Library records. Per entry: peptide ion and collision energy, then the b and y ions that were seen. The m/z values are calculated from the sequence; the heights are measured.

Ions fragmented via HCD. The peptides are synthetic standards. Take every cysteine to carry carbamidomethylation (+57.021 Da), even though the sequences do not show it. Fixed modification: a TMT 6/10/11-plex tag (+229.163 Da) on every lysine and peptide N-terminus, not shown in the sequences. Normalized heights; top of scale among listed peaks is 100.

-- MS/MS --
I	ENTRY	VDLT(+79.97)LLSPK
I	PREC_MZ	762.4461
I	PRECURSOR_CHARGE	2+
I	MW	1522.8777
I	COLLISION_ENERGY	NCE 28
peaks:
329.24 (rel. 19) b1
376.28 (rel. 20) y1
444.27 (rel. 54) b2
473.33 (rel. 100) y2
557.35 (rel. 21) b3
560.36 (rel. 57) y3
673.44 (rel. 34) y4
738.36 (rel. 5) b4
786.53 (rel. 50) y5
851.45 (rel. 7) b5
964.53 (rel. 23) b6
967.54 (rel. 4) y6
1051.56 (rel. 9) b7
1080.63 (rel. 8) y7
1195.65 (rel. 3) y8

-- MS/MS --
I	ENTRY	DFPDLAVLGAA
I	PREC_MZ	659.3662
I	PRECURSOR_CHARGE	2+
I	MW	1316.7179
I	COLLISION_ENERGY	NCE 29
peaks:
161.09 (rel. 9) y2
218.11 (rel. 7) y3
331.20 (rel. 16) y4
430.27 (rel. 2) y5
492.27 (rel. 3) b2
704.35 (rel. 17) b4
817.43 (rel. 20) b5
888.47 (rel. 100) b6
987.53 (rel. 57) b7
1100.62 (rel. 7) b8
1157.64 (rel. 3) b9

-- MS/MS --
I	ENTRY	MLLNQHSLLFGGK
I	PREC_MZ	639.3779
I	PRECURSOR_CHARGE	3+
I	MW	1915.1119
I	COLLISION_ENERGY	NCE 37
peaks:
361.21 (rel. 10) b1
376.28 (rel. 9) y1
433.30 (rel. 18) y2
474.29 (rel. 26) b2
483.77 (rel. 39) b6++
490.32 (rel. 77) y3
527.29 (rel. 81) b7++
544.33 (rel. 2) y8++
583.83 (rel. 15) b8++
587.38 (rel. 30) b3
637.39 (rel. 100) y4
640.37 (rel. 10) b9++
701.42 (rel. 40) b4
750.47 (rel. 54) y5
829.48 (rel. 78) b5
863.56 (rel. 24) y6
950.59 (rel. 26) y7
966.54 (rel. 3) b6
1053.57 (rel. 1) b7
1087.65 (rel. 3) y8

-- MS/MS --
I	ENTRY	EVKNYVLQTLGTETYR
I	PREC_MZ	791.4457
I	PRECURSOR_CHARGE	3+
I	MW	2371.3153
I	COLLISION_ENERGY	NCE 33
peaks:
175.12 (rel. 20) y1
338.18 (rel. 3) y2
359.21 (rel. 13) b1
408.27 (rel. 10) b3++
439.23 (rel. 15) y3
458.28 (rel. 6) b2
465.29 (rel. 24) b4++
546.83 (rel. 71) b5++
568.27 (rel. 3) y4
596.36 (rel. 100) b6++
652.90 (rel. 59) b7++
669.32 (rel. 4) y5
716.93 (rel. 46) b8++
726.34 (rel. 28) y6
767.46 (rel. 34) b9++
824.00 (rel. 9) b10++
839.43 (rel. 18) y7
852.51 (rel. 7) b11++
903.03 (rel. 4) b12++
929.58 (rel. 1) b4
940.47 (rel. 21) y8
958.03 (rel. 4) y14++
967.55 (rel. 5) b13++
1007.56 (rel. 6) y15++
1018.08 (rel. 2) b14++
1068.53 (rel. 17) y9
1092.65 (rel. 2) b5
1099.61 (rel. 5) b15++
1181.62 (rel. 21) y10
1191.71 (rel. 2) b6
1280.68 (rel. 5) y11
1304.80 (rel. 2) b7
1432.86 (rel. 1) b8
1443.75 (rel. 1) y12
1557.79 (rel. 1) y13

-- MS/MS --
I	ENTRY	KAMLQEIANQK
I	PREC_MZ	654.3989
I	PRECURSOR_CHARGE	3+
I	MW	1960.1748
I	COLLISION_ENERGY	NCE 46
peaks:
294.22 (rel. 31) b1++
329.74 (rel. 65) b2++
376.28 (rel. 49) y1
395.26 (rel. 100) b3++
451.80 (rel. 46) b4++
504.33 (rel. 27) y2
515.83 (rel. 74) b5++
580.35 (rel. 42) b6++
587.43 (rel. 37) b1
618.38 (rel. 23) y3
636.89 (rel. 3) b7++
658.47 (rel. 26) b2
689.41 (rel. 28) y4
789.51 (rel. 27) b3
802.50 (rel. 7) y5
902.59 (rel. 15) b4
931.54 (rel. 3) y6
1030.65 (rel. 10) b5
1159.69 (rel. 7) b6

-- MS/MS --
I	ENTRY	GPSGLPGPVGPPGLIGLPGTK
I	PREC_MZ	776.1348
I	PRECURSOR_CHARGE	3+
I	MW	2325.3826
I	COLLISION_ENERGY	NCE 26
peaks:
316.20 (rel. 18) y4++
372.74 (rel. 3) y5++
376.28 (rel. 3) y1
457.80 (rel. 1) y7++
477.32 (rel. 2) y2
534.34 (rel. 4) y3
631.40 (rel. 100) y4
639.90 (rel. 34) y11++
641.38 (rel. 49) b5
668.41 (rel. 12) y12++
744.48 (rel. 6) y5
766.47 (rel. 1) y14++
795.46 (rel. 8) b7
801.50 (rel. 29) y6
843.51 (rel. 9) y16++
914.59 (rel. 10) y7
991.58 (rel. 33) b9
1027.67 (rel. 2) y8
1048.60 (rel. 34) b10
1181.75 (rel. 3) y10
1278.80 (rel. 2) y11
1412.81 (rel. 1) b14

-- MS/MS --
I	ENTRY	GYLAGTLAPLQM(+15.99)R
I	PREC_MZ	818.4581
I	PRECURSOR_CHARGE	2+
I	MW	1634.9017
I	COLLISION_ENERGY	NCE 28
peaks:
175.12 (rel. 49) y1
287.19 (rel. 33) b1
322.15 (rel. 5) y2
450.26 (rel. 68) b2
563.34 (rel. 77) b3
634.38 (rel. 73) b4
660.35 (rel. 36) y5
691.40 (rel. 19) b5
731.39 (rel. 31) y6
792.45 (rel. 42) b6
844.47 (rel. 18) y7
905.53 (rel. 51) b7
945.52 (rel. 6) y8
976.57 (rel. 100) b8
1002.54 (rel. 27) y9
1073.58 (rel. 20) y10
1186.70 (rel. 19) b10

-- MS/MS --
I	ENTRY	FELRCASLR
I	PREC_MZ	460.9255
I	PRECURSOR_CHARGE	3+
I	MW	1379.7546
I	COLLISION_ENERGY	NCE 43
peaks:
175.12 (rel. 100) y1
288.20 (rel. 12) y2
375.24 (rel. 24) y3
377.24 (rel. 51) b1
388.24 (rel. 15) b4++
438.25 (rel. 36) y7++
446.27 (rel. 26) y4
468.25 (rel. 14) b5++
502.77 (rel. 7) y8++
503.77 (rel. 6) b6++
506.28 (rel. 87) b2
547.29 (rel. 15) b7++
606.30 (rel. 48) y5
619.37 (rel. 14) b3

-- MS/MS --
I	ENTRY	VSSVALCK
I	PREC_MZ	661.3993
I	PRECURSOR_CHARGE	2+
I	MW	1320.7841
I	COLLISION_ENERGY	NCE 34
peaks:
329.24 (rel. 72) b1
376.28 (rel. 52) y1
416.27 (rel. 33) b2
503.30 (rel. 36) b3
536.31 (rel. 50) y2
602.37 (rel. 45) b4
649.39 (rel. 42) y3
673.41 (rel. 57) b5
720.43 (rel. 69) y4
786.49 (rel. 35) b6
819.50 (rel. 21) y5
906.53 (rel. 27) y6
946.52 (rel. 19) b7
993.56 (rel. 100) y7